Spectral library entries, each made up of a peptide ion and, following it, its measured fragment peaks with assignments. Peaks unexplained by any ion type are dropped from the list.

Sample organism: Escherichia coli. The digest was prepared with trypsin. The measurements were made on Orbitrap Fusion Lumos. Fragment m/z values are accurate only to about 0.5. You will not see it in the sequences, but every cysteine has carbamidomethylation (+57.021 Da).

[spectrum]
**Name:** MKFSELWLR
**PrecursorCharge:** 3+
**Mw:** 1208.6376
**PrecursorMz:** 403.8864
mass=120.1;height=39 imm(F)
mass=157.1;height=13 y1-H2O
mass=158.1;height=14 y1-NH3
mass=159.1;height=75 imm(W)
mass=175.1;height=85 y1
mass=260.1;height=11 b2
mass=270.1;height=7 y2-H2O
mass=271.1;height=25 y2-NH3
mass=288.2;height=73 y2
mass=407.2;height=8 b3
mass=457.2;height=11 y3-NH3
mass=474.3;height=100 y3
mass=475.3;height=27 y3 13C
mass=587.4;height=22 y4
mass=950.5;height=6 y7
P(correct): 99%

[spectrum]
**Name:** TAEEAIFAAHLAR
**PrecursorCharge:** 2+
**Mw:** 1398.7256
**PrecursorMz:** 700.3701
mass=145.1;height=86 a2
mass=155.1;height=14 b2-H2O
mass=157.0;height=22 y1-H2O
mass=173.1;height=83 b2
mass=175.1;height=32 y1
mass=229.2;height=10 y2-NH3
mass=246.1;height=11 y2
mass=284.1;height=21 b3-H2O
mass=302.2;height=24 b3
mass=359.2;height=16 y3
mass=413.2;height=20 b4-H2O
mass=431.2;height=10 b4
mass=474.2;height=10 a5
mass=479.2;height=12 y4-NH3
mass=484.2;height=12 b5-H2O
mass=496.2;height=14 y4
mass=502.2;height=13 b5
mass=567.4;height=34 y5
mass=638.3;height=53 y6
mass=785.4;height=100 y7
mass=786.4;height=40 y7 13C
mass=898.5;height=52 y8
mass=899.4;height=20 y8 13C
mass=969.5;height=40 y9
mass=970.6;height=16 y9 13C
mass=1098.6;height=27 y10
mass=1099.6;height=18 y10 13C
mass=1227.6;height=12 y11
P(correct): 99%